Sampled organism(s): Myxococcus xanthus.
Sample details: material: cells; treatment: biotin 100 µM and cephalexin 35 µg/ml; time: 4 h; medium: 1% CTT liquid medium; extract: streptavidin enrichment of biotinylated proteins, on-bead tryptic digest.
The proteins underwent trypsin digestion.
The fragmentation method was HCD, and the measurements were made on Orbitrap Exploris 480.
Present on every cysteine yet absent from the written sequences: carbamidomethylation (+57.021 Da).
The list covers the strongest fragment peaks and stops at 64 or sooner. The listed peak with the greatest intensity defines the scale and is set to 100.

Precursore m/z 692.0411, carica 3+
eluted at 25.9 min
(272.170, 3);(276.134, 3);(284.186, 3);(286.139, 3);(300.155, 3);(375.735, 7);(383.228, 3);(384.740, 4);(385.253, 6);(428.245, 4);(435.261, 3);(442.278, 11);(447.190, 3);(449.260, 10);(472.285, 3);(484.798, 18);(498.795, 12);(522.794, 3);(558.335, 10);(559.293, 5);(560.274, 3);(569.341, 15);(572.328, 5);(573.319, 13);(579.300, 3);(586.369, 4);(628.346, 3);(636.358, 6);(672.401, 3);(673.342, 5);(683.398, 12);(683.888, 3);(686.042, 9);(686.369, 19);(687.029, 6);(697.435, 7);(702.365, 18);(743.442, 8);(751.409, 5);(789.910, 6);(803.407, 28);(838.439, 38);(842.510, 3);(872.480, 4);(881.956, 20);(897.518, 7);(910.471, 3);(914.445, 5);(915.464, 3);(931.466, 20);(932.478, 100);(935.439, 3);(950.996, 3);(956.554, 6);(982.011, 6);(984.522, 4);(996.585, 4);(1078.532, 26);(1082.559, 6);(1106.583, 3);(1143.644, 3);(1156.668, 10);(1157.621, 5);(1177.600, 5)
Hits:
1. IREAVKAEVFQTEMGPLR [almost certain]
Chemical formula: C91H152N26O27S
Monoisotopic mass: 2073.1041 Da
Intensity explained: 49%
Backbone bonds with an ion: 12 of 17
Neutral mass: 2073.101 Da
Order taken from the database: I1-E3, A4-V5, P16-R18
Marked peaks: 276.134 internal FQ | 300.155 internal EAV | 375.735 b7-H2O++ | 384.740 b7++ | 385.253 y3 | 442.278 y4 | 449.260 b8++ | 498.795 b9++ | 569.341 b5 | 572.328 b10++ | 573.319 y5 | 636.358 b11++ | 686.042 p-H2O+++ | 686.369 p-NH3+++ | 697.435 b6 | 702.365 y6 | 751.409 b13++ | 803.407 y7 | 838.439 y15++ | 897.518 b8 | 914.445 y8-NH3 | 931.466 y8 | 996.585 b9 | 1078.532 y9 | 1143.644 b10 | 1177.600 y10